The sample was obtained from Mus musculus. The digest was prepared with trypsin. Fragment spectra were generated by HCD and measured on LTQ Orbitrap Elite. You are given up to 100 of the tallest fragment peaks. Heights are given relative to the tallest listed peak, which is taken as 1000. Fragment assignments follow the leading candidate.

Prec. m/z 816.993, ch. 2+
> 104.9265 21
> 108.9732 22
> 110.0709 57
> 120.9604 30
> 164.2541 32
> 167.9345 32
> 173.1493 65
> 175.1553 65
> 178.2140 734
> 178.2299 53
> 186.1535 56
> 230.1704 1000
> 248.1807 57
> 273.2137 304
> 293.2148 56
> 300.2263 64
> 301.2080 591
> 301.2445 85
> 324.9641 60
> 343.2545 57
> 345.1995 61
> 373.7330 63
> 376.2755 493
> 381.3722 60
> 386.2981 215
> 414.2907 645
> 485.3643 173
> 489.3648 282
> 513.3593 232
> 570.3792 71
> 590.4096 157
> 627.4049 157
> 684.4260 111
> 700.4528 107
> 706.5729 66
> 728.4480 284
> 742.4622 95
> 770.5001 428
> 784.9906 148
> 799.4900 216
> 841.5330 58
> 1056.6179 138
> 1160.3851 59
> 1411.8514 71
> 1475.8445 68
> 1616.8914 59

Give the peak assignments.
376.2755: y1 +K[TMT6plex], 489.3648: y2 +I, 590.4096: y3 +T, 301.2080: b1 +[TMT6plex]-A, 414.2907: b2 +L, 513.3593: b3 +V, 570.3792: b4 +G, 627.4049: b5 +G, 728.4480: b6 +T, 799.4900: b7 +A, 770.5001: y5-64, 841.5330: y6-64, 273.2137: a1, 386.2981: a2, 485.3643: a3, 700.4528: a6, 784.9906: prec-64(2+), 230.1704: intact tag

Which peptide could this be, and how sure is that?
[TMT6plex]-ALVGGTAPM[Oxidation]TIK[TMT6plex]
Certainty: near certain

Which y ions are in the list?
y1, y2 and y3.

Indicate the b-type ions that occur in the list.
b1, b2, b3, b4, b5, b6 and b7.

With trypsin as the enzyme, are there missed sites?
Count: 0.